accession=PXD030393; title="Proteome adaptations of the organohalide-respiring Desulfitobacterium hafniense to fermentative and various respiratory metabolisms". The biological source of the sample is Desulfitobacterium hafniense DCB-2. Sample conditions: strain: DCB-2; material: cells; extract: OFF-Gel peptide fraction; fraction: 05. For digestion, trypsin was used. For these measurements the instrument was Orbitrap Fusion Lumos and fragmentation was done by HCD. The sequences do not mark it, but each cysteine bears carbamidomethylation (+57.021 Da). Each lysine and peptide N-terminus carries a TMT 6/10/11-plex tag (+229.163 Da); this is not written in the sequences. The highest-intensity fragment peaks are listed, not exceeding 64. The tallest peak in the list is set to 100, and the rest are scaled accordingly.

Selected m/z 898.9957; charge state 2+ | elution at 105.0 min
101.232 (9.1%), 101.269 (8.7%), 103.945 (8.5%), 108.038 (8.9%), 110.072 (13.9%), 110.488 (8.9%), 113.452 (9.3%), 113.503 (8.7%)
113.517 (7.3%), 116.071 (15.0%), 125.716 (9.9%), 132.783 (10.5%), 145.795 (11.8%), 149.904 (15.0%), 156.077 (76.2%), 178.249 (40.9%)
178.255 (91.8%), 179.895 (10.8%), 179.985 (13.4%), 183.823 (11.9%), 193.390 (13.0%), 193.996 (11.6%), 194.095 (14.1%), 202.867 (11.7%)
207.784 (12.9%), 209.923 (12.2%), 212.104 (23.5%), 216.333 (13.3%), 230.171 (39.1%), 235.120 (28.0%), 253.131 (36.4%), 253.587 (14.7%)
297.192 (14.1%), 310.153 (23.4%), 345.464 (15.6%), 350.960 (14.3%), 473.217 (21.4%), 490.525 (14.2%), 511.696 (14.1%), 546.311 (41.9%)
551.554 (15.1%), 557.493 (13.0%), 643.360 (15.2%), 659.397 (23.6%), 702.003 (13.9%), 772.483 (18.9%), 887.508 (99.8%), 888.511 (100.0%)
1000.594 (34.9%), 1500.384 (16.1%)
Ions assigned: 156.077 -> y1 | 253.131 -> y2 | 310.153 -> y3 | 473.217 -> y4 | 546.311 -> b3 | 659.397 -> b4 | 772.483 -> b5 | 887.508 -> b6 | 1000.594 -> b7 | 235.120 -> y2-18 | 110.072 -> H immonium | 230.171 -> whole tag | 888.511 -> b6 iso1
Peptide: TSQILDIPNIYGPH
Assignment confidence: firm
Calculated mass: 1795.9671 Da
Bonds covered: 9 of 13
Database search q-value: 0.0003
Protein match: Nitrous-oxide reductase (Dhaf_0209, B8FZJ4)
Protein positions: 163-176
Organism: Desulfitobacterium hafniense
Residues the ladder does not order: T1-Q3, P8-I10